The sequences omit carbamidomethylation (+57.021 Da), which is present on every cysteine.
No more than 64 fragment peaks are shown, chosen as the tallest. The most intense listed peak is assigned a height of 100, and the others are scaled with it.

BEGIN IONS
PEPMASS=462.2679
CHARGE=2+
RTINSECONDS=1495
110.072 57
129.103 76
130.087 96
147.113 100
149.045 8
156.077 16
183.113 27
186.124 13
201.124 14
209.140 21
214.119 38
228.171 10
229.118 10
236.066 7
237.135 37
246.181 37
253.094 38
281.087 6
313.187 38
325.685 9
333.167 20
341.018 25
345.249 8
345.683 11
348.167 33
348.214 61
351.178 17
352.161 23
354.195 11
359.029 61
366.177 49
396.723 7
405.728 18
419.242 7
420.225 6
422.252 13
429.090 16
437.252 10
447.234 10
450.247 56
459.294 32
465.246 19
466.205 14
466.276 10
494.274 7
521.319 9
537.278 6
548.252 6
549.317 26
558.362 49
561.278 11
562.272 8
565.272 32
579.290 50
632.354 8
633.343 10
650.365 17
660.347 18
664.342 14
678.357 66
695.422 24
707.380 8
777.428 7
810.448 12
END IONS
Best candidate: LDHVNVVK [0.99]
PTMs: none | Error: -2.6 ppm | Organism: Homo sapiens | Neutral mass: 922.521 Da
Peak assignments:
y1: 147.113
y2: 246.181
y3: 345.249
y4: 459.294
y5: 558.362
y6: 695.422
y6++: 348.214
y7: 810.448
y7++: 405.728
b2: 229.118
b3: 366.177
b4: 465.246
b5: 579.290
b6: 678.357
b7: 777.428
y1-H2O: 129.103
y1-NH3: 130.087
y2-H2O: 228.171
y7-H2O++: 396.723
b3-H2O: 348.167
b4-H2O: 447.234
b5-H2O: 561.278
b6-H2O: 660.347
a2: 201.124
a4: 437.252
a6: 650.365
VN-CO internal: 186.124
HV-CO internal: 209.140
VN internal: 214.119
HV internal: 237.135
DH internal: 253.094
VNV internal: 313.187
HVN internal: 351.178
DHV internal: 352.161
HVNV internal: 450.247
DHVN internal: 466.205
immonium H: 110.072

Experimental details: Species: Homo sapiens. Proteins were proteolysed with trypsin. How were the ions fragmented? By HCD.